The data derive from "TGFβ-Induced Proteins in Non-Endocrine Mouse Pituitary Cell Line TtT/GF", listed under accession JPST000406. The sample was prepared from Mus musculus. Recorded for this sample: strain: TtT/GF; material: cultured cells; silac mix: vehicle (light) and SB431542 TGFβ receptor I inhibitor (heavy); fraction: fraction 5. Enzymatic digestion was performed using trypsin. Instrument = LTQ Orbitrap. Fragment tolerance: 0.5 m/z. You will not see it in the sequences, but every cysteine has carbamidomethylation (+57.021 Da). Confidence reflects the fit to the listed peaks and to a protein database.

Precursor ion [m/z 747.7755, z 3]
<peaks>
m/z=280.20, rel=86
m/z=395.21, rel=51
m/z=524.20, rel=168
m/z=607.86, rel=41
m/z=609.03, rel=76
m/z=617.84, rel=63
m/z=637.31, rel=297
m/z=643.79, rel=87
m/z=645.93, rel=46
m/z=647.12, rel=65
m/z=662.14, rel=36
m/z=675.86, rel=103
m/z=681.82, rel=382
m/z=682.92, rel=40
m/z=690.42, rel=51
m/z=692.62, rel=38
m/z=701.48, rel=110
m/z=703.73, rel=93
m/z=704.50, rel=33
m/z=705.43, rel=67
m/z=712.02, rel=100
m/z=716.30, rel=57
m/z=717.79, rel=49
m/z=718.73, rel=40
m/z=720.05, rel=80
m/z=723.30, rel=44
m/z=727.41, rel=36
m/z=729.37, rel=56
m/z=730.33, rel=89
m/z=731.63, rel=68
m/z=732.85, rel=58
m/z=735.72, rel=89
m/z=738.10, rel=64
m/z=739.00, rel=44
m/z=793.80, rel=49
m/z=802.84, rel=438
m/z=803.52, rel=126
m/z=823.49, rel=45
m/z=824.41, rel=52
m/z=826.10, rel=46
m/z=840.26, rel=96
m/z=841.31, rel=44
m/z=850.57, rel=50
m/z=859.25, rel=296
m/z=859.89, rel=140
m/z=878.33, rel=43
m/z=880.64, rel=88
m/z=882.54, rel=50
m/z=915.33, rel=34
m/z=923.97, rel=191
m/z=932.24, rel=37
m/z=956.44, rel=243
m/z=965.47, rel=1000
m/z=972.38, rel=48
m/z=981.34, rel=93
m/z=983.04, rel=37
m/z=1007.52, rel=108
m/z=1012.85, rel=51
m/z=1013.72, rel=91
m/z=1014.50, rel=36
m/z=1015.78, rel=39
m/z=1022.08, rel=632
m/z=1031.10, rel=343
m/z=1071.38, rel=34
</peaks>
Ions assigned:
280.20: y2 +VR(+6.02)
395.21: y3 +D
524.20: y4 +E
637.31: y5 +L
1007.52: y8 +EQI
701.48: y12^2
965.47: y17^2
1022.08: y18^2 +L
681.82: y18^3
617.84: b12^2
802.84: b15^2 +EQI
859.89: b16^2 +L
923.97: b17^2 +E
981.34: b18^2 +D
1031.10: b19^2 +V
643.79: y11-H2O^2
823.49: b8-NH3
Hits:
1) VVLPTR(+6.02)PAPPTVEQILEDVR(+6.02)	99%
Modifications: a heavy SILAC label on R6 and a heavy SILAC label on R20; Molecular formula: C88[13C]12H169N27O30; Monoisotopic mass: 2240.2931 Da; Bond coverage: 9 of 19; Protein's organism: Mus musculus; Observed mass: 2240.305 Da